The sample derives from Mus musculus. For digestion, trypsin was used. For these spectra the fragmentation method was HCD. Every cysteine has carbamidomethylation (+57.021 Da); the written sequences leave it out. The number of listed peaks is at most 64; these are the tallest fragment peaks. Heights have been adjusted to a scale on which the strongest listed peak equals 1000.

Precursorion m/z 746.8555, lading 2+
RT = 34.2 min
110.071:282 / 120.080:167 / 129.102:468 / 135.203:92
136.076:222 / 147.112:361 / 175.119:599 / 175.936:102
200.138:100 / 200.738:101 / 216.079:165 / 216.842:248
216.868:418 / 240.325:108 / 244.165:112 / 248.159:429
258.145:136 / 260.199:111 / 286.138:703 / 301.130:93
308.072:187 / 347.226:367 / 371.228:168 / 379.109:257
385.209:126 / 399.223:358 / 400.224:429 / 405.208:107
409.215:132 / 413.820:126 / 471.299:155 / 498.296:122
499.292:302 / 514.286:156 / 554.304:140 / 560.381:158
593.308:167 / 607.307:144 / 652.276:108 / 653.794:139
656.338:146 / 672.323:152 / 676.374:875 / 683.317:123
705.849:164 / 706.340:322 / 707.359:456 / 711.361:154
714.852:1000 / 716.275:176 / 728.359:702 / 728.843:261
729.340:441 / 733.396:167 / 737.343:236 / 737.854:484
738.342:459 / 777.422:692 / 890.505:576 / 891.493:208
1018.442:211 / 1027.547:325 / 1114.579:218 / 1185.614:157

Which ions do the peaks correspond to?
mz,ion
175.119,y1+
409.215,y3+
676.374,y6+
777.422,y7+
890.505,y8+
514.286,y9++
308.072,b2+
379.109,b3+
716.275,b6+
714.852,precursor-CH4SO++
737.854,precursor-H2O++
738.342,precursor-NH3++
405.208,int AVYA
110.071,imm H
136.076,imm Y

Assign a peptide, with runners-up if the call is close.
- CM[Oxidation]ASHLTPAVYAR, 99%

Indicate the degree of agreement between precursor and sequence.
The theoretical m/z is 746.8554, which gives an error of +0.1 ppm.

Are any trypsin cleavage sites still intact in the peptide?
None.

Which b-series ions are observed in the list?
b2, b3 and b6.

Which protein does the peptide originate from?
Creatine kinase U-type, mitochondrial (Ckmt1, P30275), residues 63 to 75.